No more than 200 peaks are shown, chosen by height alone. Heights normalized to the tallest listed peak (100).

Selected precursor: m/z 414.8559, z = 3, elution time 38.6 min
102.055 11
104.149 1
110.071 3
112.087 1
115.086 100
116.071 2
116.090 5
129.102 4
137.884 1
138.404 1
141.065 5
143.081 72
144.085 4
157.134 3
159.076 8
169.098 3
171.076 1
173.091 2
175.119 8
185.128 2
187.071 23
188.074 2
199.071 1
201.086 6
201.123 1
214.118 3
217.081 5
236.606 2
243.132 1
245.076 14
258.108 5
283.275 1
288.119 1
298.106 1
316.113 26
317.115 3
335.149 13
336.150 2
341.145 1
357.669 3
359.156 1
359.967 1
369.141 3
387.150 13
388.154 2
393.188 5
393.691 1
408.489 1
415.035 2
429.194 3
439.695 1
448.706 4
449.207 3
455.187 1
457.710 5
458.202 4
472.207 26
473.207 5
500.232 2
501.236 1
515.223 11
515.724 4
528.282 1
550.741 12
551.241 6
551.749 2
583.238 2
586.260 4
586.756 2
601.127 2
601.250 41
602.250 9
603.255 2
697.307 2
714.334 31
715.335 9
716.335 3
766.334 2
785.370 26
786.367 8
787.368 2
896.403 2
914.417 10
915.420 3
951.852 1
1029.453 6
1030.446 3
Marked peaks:
102.055 → Imm-E
110.071 → Imm-H
112.087 → Imm-R-NH3
115.086 → a2
116.090 → a2 isotope
143.081 → b2
144.085 → b2 isotope
157.134 → internal AL-CO
159.076 → internal AD-CO
173.091 → internal EA-CO
175.119 → y1
185.128 → internal AL
187.071 → internal AD
188.074 → internal AD isotope
201.086 → internal EA
214.118 → b3
217.081 → internal DE-CO
236.606 → y3++
243.132 → internal LE
245.076 → internal DE
258.108 → internal AAD
316.113 → internal ADE
317.115 → internal ADE isotope
335.149 → y2
336.150 → y2 isotope
357.669 → y5++
387.150 → internal AADE
388.154 → internal AADE isotope
393.188 → y6++
393.691 → y6++ isotope
429.194 → internal DEAL
448.706 → y7-H2O++
449.207 → y7-H2O++ isotope
457.710 → y7++
472.207 → y3
473.207 → y3 isotope
515.223 → y8++
515.724 → y8++ isotope
550.741 → y9++
551.241 → y9++ isotope
583.238 → y4-H2O
586.260 → y10++
601.250 → y4
602.250 → y4 isotope
603.255 → y4 2nd isotope
697.307 → y5-NH3
714.334 → y5
715.335 → y5 isotope
716.335 → y5 2nd isotope
785.370 → y6
786.367 → y6 isotope
787.368 → y6 2nd isotope
896.403 → y7-H2O
914.417 → y7
915.420 → y7 isotope
Rank 1: AAADEALEHC(cam)R
How sure: 99%
Modifications: carbamidomethylation on C10
Elemental formula: C49H79N17O19S
Precursor mass error: -0.0 ppm
Bond coverage: 10 of 10
Order taken from the database: none

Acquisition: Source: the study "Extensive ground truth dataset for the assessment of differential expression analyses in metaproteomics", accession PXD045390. Proteolysis: trypsin. How were the spectra acquired? On Orbitrap Exploris 480, using HCD.